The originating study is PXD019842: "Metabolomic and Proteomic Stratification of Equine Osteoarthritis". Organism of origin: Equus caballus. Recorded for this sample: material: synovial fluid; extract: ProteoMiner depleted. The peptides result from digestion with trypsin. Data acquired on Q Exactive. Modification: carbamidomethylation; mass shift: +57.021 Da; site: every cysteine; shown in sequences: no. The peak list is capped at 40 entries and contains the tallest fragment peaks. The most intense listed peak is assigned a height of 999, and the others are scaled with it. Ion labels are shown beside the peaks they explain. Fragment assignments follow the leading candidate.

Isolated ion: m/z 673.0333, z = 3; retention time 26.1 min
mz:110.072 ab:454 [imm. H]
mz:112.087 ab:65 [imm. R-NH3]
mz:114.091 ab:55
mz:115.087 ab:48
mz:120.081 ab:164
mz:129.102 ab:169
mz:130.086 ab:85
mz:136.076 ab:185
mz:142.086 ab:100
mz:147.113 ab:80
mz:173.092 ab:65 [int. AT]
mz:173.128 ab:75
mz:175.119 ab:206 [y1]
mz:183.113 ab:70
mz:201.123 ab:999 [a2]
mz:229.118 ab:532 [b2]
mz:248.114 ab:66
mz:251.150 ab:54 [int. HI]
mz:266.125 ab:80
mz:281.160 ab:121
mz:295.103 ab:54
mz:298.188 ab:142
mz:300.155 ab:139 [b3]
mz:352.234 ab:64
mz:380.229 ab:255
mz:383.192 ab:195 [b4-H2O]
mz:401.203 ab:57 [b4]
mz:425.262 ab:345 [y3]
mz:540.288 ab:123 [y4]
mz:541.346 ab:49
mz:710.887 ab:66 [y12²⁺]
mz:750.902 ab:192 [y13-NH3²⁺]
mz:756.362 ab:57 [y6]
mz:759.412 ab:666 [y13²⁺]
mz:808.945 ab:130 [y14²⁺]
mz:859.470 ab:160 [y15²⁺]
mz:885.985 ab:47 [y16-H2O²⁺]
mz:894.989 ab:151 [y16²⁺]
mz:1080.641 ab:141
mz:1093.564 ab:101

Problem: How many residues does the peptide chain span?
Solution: It has 18 residues.

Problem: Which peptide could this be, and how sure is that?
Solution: DLATVPPRLQAVTDDHIR (confident)

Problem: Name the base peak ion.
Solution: The peak at m/z 201.123 belongs to a2, i.e. the first 2 residues (DL), charge 1+, minus CO.

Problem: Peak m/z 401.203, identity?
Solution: It is b4 at m/z 401.203: the first 4 residues (DLAT), charge 1+.